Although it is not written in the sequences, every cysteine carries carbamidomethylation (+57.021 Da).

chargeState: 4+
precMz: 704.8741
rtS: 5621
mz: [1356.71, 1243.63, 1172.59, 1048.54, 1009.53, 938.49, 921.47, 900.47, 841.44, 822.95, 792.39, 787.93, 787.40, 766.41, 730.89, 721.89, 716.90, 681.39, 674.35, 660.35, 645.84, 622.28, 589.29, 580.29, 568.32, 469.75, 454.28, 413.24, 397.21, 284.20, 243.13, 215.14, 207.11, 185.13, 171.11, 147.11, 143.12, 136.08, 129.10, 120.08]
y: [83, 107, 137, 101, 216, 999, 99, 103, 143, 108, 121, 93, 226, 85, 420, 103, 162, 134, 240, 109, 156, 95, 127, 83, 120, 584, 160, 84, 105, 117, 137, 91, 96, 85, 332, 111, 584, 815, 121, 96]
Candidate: AVLEAEKHDGPSLIIAYAPCINHGLK (low); else AVIEAEKHDGPSLIIAYAPCINHGLK (low)
Mass alone cannot separate the I and L versions.
Measured neutral mass: 2815.467 Da
What each peak is for the leading candidate:
- y1-H2O, 129.10
- imm. Y, 136.08
- a2, 143.12
- y1, 147.11
- b2, 171.11
- int. IA, 185.13
- int. LE-CO, 215.14
- int. LE, 243.13
- b3, 284.20
- b4, 413.24
- y4, 454.28
- y8^2+, 469.75
- y5, 568.32
- int. PCINH, 622.28
- b13^2+, 674.35
- b14-H2O^2+, 721.89
- b14^2+, 730.89
- b16^2+, 822.95
- y7, 841.44
- y8-NH3, 921.47
- y8, 938.49
- y9, 1009.53
- y10, 1172.59
- y11, 1243.63
- y12, 1356.71

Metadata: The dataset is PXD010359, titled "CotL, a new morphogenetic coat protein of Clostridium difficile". Derived from Clostridioides difficile 630. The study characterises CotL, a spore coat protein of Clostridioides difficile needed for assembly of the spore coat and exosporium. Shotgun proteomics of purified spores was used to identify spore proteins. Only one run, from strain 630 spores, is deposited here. Recorded for this sample: strain: 630; material: spores; extract: total spore proteins, urea 8 M. Digested with trypsin. Instrument: Q Exactive HF; fragmentation: HCD.